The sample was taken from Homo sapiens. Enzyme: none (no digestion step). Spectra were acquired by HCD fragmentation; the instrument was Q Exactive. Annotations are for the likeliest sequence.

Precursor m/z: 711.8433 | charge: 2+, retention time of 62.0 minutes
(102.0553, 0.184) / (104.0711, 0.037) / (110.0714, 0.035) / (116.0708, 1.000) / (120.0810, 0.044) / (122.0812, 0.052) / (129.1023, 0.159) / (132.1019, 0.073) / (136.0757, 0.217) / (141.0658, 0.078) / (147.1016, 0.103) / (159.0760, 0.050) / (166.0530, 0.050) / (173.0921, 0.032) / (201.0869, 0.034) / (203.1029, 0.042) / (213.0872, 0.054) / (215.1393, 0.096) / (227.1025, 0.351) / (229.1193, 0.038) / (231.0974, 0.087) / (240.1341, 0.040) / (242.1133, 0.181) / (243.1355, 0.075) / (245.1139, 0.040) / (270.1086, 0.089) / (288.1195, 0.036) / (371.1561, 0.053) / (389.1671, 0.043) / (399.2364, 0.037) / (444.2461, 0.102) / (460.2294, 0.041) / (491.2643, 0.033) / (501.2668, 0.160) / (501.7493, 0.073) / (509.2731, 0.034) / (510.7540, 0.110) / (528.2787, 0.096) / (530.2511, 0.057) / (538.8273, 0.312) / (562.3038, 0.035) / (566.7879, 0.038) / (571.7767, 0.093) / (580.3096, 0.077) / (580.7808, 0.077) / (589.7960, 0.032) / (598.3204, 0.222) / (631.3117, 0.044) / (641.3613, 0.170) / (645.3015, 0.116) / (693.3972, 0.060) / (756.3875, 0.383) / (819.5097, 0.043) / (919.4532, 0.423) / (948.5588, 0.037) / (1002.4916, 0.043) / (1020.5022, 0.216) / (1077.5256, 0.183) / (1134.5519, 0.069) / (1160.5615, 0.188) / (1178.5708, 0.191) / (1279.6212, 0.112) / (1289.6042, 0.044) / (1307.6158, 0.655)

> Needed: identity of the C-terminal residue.
Proline [P].

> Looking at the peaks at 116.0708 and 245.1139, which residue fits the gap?
That is a gap of 129.0431, so it matches glutamate (E) (residue mass 129.0426).

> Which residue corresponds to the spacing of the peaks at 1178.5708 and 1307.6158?
Taking the difference yields 129.0450, in agreement with glutamate (E), residue mass 129.0426.

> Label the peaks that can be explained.
y1+ +P	116.0708
y2+ +E	245.1139
b3+ +REI	399.2364
b4+ +E	528.2787
b5+ +I	641.3613
b6+ +D	756.3875
b7+ +Y	919.4532
b7++	460.2294
b8+ +T	1020.5022
b8++	510.7540
b9+ +G	1077.5256
b10+ +T	1178.5708
b11+ +E	1307.6158
y2-H2O+	227.1025
b8-H2O+	1002.4916
b8-H2O++	501.7493
b10-H2O+	1160.5615
b10-H2O++	580.7808
b11-H2O+	1289.6042
b11-H2O++	645.3015
a11+	1279.6212
int TG-H2O	141.0658
int TG	159.0760
int TE-CO	203.1029
int TE-H2O	213.0872
int EI-CO	215.1393
int ID	229.1193
int TE	231.0974
int EI	243.1355
int GTE-H2O	270.1086
int GTE	288.1195
int TGTE	389.1671
imm E	102.0553
imm Y	136.0757

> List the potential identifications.
REIEIDYTGTEP (99%)

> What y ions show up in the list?
y1 and y2.